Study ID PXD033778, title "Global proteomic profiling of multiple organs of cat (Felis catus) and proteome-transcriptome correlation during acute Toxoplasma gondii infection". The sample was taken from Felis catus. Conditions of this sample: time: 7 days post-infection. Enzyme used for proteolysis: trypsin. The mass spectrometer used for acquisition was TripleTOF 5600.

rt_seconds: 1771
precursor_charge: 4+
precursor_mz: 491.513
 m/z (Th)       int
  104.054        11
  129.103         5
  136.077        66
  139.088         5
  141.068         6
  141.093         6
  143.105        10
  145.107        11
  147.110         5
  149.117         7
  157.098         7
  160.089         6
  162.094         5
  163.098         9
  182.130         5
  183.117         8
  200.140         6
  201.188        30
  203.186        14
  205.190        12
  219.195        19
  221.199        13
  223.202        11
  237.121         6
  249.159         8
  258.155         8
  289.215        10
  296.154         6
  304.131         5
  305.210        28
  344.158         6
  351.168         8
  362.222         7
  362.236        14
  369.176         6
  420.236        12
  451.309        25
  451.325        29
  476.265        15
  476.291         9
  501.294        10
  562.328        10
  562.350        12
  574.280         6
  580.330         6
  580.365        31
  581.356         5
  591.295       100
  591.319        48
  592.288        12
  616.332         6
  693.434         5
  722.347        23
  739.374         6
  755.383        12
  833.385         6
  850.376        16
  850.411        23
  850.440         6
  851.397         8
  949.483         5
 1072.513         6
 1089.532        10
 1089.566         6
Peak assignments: imm M (104.054) | imm Y (136.077) | b1 (362.236) | y1 (451.325) | y2-H2O (562.350) | b3-NH3 (574.280) | y2 (580.365) | b3 (591.295) | y3 (693.434) | b4 (722.347) | b5-NH3 (833.385) | b5 (850.411) | b6 (949.483) | b8-H2O (1089.532)
Putative peptide: (itraq8)-GNDMQVGTYIEK(itraq8) - confident, 99%
Modifications: an iTRAQ 8-plex tag on the N-terminus and an iTRAQ 8-plex tag on K12; Molecular formula: C71[13C]14H139N21[15N]2O27S; Explained intensity: 40%; Cleavages seen: 8 of 11; Protein: NADH-ubiquinone oxidoreductase 75 kDa subunit, mitochondrial (NDUFS1, A0ABI7ZB33); Species: Felis catus; Residues whose order the peaks leave open: N2-D3, G7-Y9